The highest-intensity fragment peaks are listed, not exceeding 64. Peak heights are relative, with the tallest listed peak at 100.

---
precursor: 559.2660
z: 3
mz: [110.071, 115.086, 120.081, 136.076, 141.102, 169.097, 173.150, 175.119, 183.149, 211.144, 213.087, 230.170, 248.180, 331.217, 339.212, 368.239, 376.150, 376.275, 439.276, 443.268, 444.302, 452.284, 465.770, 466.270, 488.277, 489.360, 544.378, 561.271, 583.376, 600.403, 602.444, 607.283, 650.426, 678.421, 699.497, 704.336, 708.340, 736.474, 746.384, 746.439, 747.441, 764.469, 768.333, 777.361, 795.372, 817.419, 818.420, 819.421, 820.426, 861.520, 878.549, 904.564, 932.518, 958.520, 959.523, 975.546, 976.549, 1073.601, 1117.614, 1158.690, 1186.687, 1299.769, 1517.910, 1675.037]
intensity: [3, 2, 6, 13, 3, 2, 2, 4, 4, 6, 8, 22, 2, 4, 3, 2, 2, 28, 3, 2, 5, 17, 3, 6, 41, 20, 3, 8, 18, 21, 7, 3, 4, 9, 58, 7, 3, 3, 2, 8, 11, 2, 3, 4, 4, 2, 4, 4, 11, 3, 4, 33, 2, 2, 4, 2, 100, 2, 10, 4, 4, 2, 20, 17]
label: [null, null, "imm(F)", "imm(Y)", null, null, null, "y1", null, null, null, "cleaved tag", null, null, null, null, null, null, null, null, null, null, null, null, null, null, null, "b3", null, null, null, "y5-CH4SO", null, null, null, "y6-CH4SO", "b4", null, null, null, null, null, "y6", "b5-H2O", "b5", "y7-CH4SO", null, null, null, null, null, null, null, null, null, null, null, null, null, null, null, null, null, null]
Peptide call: (tmt)-SEDFSLPAYM(ox)DR (90%)
PTMs: a TMT 6/10/11-plex tag on the N-terminus and oxidation on M10 | Formula: C70[13C]4H111N16[15N]O25S | Calculated monoisotopic mass: 1674.7762 Da | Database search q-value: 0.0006 | Protein match: Cytochrome c oxidase subunit 4 isoform 1, mitochondrial (COX4I1, P13073) | Order not shown by the fragments: S1-D3, P7-D11

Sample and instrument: Species sampled: Homo sapiens. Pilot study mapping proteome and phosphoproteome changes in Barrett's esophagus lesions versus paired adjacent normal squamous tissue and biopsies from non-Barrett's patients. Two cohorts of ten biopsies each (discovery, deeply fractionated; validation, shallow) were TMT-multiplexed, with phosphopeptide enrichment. Sample conditions: material: esophageal biopsy; multiplexed: Barrett's esophagus, paired adjacent normal and non-Barrett's control biopsies. Digestion enzyme: trypsin. Data were collected on Q Exactive HF-X. The peak lists were processed by MaxQuant, which moves fragments of known charge to their 1+ m/z.